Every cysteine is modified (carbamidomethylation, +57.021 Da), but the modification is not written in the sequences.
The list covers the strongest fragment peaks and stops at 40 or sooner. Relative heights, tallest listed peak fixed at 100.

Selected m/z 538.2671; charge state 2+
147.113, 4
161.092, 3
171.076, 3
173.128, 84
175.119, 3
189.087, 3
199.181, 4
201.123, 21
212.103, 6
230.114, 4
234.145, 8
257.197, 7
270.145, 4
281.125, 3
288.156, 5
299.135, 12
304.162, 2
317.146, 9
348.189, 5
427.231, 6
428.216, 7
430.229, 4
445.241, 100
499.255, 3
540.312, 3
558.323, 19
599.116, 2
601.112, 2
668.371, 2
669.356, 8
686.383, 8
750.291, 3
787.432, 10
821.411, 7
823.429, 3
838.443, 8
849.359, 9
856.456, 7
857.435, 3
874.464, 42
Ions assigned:
175.12	y1+
304.16	y2+
750.29	y6+
849.36	y7+
199.18	a2+
Possible sequences:
- IIVDESDER 90%
Modifications: none | Molecular formula: C44H74N12O19 | Error: +0.3 ppm | Matched intensity: 5% | Cleavages seen: 4 of 8 | Precursor neutral mass: 1074.520 Da
Further peaks fit a co-eluting peptide: SLSTQIPNSK, charge 2, m/z 537.79; its peaks: y1+ 147.11, b2+ 201.12, y2+ 234.15, b3+ 288.16, y3+ 348.19, y4+ 445.24, y5+ 558.32, y6+ 686.38, y7+ 787.43, y8+ 874.46

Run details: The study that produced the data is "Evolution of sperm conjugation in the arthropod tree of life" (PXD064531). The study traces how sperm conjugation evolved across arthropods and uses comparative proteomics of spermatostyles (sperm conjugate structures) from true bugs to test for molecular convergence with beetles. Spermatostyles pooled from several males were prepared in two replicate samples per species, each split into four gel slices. The sample: organism: Cuerna striata; material: spermatostyles (pooled from several males); extract: SDS-PAGE gel slice, in-gel tryptic digest; fraction: gel slice 4. The protein sample was treated with trypsin for digestion. Recorded on Orbitrap Fusion Lumos.